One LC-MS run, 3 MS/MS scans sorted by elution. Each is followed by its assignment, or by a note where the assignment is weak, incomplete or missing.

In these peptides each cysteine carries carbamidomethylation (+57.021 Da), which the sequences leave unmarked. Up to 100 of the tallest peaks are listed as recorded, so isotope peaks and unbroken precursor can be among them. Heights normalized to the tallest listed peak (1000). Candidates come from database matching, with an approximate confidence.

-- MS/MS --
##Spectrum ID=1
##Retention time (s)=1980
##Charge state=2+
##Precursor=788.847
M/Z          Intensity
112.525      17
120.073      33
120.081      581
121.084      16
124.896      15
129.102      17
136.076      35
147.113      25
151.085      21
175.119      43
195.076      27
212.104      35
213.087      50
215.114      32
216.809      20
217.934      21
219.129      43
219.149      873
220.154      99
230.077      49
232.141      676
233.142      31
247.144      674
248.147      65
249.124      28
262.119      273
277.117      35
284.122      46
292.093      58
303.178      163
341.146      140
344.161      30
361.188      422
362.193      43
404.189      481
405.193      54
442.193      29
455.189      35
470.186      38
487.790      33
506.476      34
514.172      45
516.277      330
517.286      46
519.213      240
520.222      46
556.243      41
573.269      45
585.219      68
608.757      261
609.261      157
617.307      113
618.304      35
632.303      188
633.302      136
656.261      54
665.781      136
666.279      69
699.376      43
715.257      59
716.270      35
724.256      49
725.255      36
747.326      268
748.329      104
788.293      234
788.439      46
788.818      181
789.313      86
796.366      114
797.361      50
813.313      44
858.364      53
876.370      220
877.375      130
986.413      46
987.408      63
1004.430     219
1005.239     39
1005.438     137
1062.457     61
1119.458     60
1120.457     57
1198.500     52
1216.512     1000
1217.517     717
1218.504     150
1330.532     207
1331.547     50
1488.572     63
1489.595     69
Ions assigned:
* 175.119 = y1
* 232.141 = y2
* 404.189 = y4
* 519.213 = y5
* 632.303 = y6
* 747.326 = y7
* 876.370 = y8
* 1004.430 = y9
* 1119.458 = y10
* 1216.512 = y11
* 608.757 = y11^2
* 665.781 = y12^2
* 247.144 = b2
* 361.188 = b3
* 573.269 = b5
* 215.114 = y2-17
* 858.364 = y8-18
* 986.413 = y9-18
* 987.408 = y9-17
* 1198.500 = y11-18
* 344.161 = b3-17
* 556.243 = b5-17
* 219.149 = a2
* 212.104 = int(NP)
* 213.087 = int(PD)
* 230.077 = int(GDG)
* 262.119 = int(FN)
* 341.146 = int(PDQ)
* 455.189 = int(NPDQ)
* 470.186 = int(PDQE)
* 585.219 = int(PDQED)
* 120.081 = imm F
* 121.084 = imm F+i
* 220.154 = a2+i
* 233.142 = y2+i
* 248.147 = b2+i
* 362.193 = b3+i
* 405.193 = y4+i
* 609.261 = y11^2+i
* 633.302 = y6+i
* 666.279 = y12^2+i
* 748.329 = y7+i
* 877.375 = y8+i
* 1005.438 = y9+i
* 1120.457 = y10+i
* 1217.517 = y11+i
Best hit: VFNPDQEDLDGDGR
Confidence: 99%

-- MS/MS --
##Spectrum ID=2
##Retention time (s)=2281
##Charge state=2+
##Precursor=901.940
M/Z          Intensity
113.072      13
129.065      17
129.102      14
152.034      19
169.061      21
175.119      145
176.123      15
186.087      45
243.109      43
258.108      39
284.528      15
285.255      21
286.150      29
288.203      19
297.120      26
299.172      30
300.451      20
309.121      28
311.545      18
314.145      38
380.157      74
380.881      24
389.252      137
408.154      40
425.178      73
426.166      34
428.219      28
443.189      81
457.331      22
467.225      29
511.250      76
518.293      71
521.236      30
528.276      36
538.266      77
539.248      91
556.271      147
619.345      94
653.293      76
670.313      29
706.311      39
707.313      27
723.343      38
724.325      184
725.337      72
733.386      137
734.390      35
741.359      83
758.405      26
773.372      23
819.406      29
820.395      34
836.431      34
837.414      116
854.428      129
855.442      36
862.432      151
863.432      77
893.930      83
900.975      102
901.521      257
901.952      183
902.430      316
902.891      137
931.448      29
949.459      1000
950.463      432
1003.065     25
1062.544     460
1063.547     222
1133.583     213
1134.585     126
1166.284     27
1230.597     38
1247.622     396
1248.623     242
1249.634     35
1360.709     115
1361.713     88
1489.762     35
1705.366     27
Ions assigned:
* 175.119 = y1
* 288.203 = y2
* 389.252 = y3
* 518.293 = y4
* 619.345 = y5
* 733.386 = y6
* 862.432 = y7
* 949.459 = y8
* 1062.544 = y9
* 1133.583 = y10
* 1247.622 = y11
* 1360.709 = y12
* 1489.762 = y13
* 186.087 = b2
* 243.109 = b3
* 314.145 = b4
* 443.189 = b5
* 556.271 = b6
* 670.313 = b7
* 741.359 = b8
* 854.428 = b9
* 931.448 = y8-18
* 1230.597 = y11-17
* 169.061 = b2-17
* 297.120 = b4-17
* 425.178 = b5-18
* 426.166 = b5-17
* 538.266 = b6-18
* 539.248 = b6-17
* 653.293 = b7-17
* 723.343 = b8-18
* 724.325 = b8-17
* 836.431 = b9-18
* 837.414 = b9-17
* 286.150 = a4
* 528.276 = a6
* 901.952 = p^2
* 129.065 = int(GA)
* 258.108 = int(GAE)
* 299.172 = int(INA)
* 176.123 = y1+i
* 734.390 = y6+i
* 863.432 = y7+i
* 950.463 = y8+i
* 1063.547 = y9+i
* 1134.585 = y10+i
* 1248.623 = y11+i
* 1249.634 = y11+2i
* 1361.713 = y12+i
Best hit: GQGAEINAISENTETLR
Confidence: 90%

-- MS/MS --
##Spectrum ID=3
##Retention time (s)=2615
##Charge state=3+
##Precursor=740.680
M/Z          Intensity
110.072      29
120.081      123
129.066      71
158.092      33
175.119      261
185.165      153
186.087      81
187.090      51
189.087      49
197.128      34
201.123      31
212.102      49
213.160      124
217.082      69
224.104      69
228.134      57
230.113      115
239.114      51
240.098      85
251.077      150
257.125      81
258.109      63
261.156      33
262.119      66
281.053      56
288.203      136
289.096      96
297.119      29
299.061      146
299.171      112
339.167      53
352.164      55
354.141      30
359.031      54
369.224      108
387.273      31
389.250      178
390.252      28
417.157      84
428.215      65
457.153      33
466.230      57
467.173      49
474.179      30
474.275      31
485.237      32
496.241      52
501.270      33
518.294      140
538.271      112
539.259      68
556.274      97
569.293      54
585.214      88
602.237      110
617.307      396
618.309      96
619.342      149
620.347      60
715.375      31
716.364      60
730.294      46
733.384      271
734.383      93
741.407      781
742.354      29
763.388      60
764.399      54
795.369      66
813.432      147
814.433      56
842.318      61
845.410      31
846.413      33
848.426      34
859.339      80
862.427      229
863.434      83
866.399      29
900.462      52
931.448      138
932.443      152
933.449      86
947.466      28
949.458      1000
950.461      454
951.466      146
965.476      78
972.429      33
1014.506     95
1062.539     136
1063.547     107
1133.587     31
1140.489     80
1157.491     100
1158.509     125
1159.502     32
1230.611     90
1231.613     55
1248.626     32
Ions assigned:
* 175.119 = y1
* 288.203 = y2
* 389.250 = y3
* 518.294 = y4
* 619.342 = y5
* 733.384 = y6
* 862.427 = y7
* 949.458 = y8
* 1062.539 = y9
* 1133.587 = y10
* 1248.626 = y11
* 289.096 = b2
* 417.157 = b3
* 474.179 = b4
* 602.237 = b5
* 730.294 = b7
* 859.339 = b8
* 972.429 = b9
* 158.092 = y1-17
* 501.270 = y4-17
* 715.375 = y6-18
* 716.364 = y6-17
* 845.410 = y7-17
* 931.448 = y8-18
* 932.443 = y8-17
* 466.230 = y8-18^2
* 1230.611 = y11-18
* 457.153 = b4-17
* 585.214 = b5-17
* 842.318 = b8-17
* 1140.489 = b11-18
* 129.066 = int(GA)
* 186.087 = int(QG)
* 189.087 = int(SE-28)
* 201.123 = int(IS)
* 217.082 = int(SE)
* 240.098 = int(GAE-18)
* 257.125 = int(QQ)
* 258.109 = int(GAE)
* 390.252 = y3+i
* 620.347 = y5+i
* 734.383 = y6+i
* 846.413 = y7-17+i
* 863.434 = y7+i
* 933.449 = y8-17+i
* 950.461 = y8+i
* 951.466 = y8+2i
* 1063.547 = y9+i
* 1231.613 = y11-18+i
Best hit: CQQGQGAEIN(+0.98)AISENTETLR
Confidence: 50%
Runners-up: CQQGQGAEINAISENTETLR as its M+1 isotope (50%)

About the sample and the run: The sample material stems from Homo sapiens. The technique used to fragment the peptides was HCD.